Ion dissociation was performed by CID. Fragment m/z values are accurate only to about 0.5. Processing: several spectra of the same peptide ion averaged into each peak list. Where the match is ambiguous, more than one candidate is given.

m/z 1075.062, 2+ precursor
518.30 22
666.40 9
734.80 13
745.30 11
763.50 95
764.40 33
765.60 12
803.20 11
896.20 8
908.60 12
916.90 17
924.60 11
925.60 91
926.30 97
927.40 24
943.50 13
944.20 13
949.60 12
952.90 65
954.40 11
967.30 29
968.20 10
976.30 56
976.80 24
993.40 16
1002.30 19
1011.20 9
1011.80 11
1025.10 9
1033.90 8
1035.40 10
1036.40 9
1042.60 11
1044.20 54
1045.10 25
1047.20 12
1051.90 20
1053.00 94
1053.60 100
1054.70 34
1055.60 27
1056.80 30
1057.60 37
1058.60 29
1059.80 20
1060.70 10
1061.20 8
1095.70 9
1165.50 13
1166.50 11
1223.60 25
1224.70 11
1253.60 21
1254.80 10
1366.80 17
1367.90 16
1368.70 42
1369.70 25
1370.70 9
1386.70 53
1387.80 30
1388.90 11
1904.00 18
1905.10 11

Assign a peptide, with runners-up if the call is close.
TPTPGSLELAQKYPGFTDVK (high)

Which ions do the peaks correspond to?
926.30 [y8]; 763.50 [y7]; 925.60 [y17(2+)]; 952.90 [b18(2+)]; 976.30 [y18(2+)]; 1386.70 [b13]; 1368.70 [b13-18]; 764.40 [y7 M+1]; 1387.80 [b13 M+1]; 967.30 [b10 or y18-18(2+)]; 1223.60 [b12]; 927.40 [y8 M+1]; 1253.60 [y11]; 1904.00 [b18]; 1366.80 [y12]; 1367.90 [y12 M+1]; 1165.50 [y10-17]; 949.60 [b10-18]; 745.30 [y7-18]; 1166.50 [y10-17 M+1]; 1905.10 [b18 M+1]; 1224.70 [b12 M+1]; 1095.70 [b11]; 666.40 [y6]; 896.20 [b9]

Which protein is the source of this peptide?
Arylacetamide deacetylase (Aadac, Q9QZH8), residues 298 to 317.